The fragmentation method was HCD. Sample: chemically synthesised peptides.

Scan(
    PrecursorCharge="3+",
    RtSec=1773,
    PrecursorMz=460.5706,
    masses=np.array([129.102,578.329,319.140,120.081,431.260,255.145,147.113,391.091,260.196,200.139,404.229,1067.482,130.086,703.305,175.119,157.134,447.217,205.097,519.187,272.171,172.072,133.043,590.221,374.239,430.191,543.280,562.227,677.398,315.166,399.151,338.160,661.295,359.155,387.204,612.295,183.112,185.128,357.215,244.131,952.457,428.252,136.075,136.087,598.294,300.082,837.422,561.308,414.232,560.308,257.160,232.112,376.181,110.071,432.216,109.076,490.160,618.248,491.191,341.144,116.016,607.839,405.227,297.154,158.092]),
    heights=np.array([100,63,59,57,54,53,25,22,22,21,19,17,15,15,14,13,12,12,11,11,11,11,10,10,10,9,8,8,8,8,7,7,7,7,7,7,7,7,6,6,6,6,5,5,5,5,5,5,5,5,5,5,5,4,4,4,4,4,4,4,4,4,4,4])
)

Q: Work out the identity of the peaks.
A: {"y1 +K": 147.113, "y2 +I": 260.196, "y3 +N": 374.239, "y4 +G": 431.260, "y5 +F": 578.329, "y6 +V": 677.398, "y7 +C(+57.02)": 837.422, "y8 +D": 952.457, "y9 +D": 1067.482, "y10++ +K": 598.294, "b2 +IA": 185.128, "b4 +KD": 428.252, "b5 +D": 543.280, "b6 +C(+57.02)": 703.305, "y1-H2O": 129.102, "y1-NH3": 130.086, "y3-NH3": 357.215, "y4-NH3": 414.232, "y5-NH3": 561.308, "a2": 157.134, "internal AKD": 315.166, "internal FGN": 319.140, "internal KDD": 359.155, "internal DDC(+57.02)": 391.091, "internal AKDD": 430.191, "internal DDC(+57.02)V": 490.160, "internal KDDC(+57.02)": 519.187, "imm F": 120.081, "imm C(cam)": 133.043}

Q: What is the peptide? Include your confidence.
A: {"IAKDDC(+57.02)VFGNIK": 0.99}

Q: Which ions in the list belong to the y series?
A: y1, y2, y3, y4, y5, y6, y7, y8, y9 and y10.

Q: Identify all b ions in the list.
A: b2, b4, b5 and b6.